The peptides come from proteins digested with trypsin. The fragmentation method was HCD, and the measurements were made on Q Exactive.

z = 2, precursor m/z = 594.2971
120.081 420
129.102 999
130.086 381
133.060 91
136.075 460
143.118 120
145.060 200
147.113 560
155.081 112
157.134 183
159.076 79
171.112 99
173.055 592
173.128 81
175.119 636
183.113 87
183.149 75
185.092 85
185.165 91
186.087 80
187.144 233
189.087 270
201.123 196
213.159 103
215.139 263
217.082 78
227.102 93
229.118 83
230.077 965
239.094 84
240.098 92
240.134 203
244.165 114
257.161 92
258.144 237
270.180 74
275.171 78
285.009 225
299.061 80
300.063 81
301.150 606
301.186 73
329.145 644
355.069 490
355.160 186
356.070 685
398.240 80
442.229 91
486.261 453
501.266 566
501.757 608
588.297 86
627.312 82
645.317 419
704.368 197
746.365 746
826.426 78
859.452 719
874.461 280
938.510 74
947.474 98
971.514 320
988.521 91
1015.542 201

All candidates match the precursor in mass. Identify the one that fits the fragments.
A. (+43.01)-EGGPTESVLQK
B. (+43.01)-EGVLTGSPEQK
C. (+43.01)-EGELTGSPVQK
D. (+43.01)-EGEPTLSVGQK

(+43.01)-EGVLTGSPEQK, choice B. Matched b and y ions by option: 5 for A, 12 for B, 5 for C and 5 for D.

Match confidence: 90%
Fragment annotation: [(129.102, "y1-H2O"), (130.086, "y1-NH3"), (145.060, "a1"), (147.113, "y1"), (159.076, "TG internal"), (173.055, "b1"), (185.092, "SP internal"), (185.165, "VL-CO internal"), (187.144, "LT-CO internal"), (213.159, "VL internal"), (215.139, "LT internal"), (227.102, "PE internal"), (230.077, "b2"), (257.161, "y2-H2O"), (258.144, "y2-NH3"), (270.180, "GVL internal"), (275.171, "y2"), (301.150, "a3"), (329.145, "b3"), (355.160, "PEQ internal"), (442.229, "b4"), (501.266, "y4"), (588.297, "y5"), (627.312, "y6-H2O"), (645.317, "y6"), (746.365, "y7"), (859.452, "y8"), (1015.542, "y10")]